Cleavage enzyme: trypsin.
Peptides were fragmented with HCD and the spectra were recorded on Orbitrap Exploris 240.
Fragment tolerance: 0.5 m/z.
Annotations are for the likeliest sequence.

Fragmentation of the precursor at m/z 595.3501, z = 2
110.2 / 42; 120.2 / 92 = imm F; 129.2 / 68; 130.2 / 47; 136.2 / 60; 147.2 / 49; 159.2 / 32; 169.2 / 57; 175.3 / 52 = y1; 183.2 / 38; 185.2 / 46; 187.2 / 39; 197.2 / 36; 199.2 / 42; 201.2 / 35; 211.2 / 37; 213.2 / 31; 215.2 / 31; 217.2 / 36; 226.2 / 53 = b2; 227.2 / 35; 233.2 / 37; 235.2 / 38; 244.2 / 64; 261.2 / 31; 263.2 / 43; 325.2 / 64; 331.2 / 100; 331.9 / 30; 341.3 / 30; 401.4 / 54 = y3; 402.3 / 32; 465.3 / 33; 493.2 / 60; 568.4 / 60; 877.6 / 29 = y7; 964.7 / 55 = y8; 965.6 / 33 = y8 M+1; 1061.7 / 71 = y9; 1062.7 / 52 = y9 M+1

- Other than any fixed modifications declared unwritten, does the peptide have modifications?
  Modifications to report: none.

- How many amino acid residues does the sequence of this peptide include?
  10 residues in total.

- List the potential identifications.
  1. KPSFTIDIIR (99%)

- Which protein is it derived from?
  Complement component 1 Q subcomponent-binding protein, mitochondrial (413762, A0A7M7R724), residues 155 to 164.

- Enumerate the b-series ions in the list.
  b2.

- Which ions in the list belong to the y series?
  y1, y3, y7, y8 and y9.

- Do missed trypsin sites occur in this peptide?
  Zero missed sites.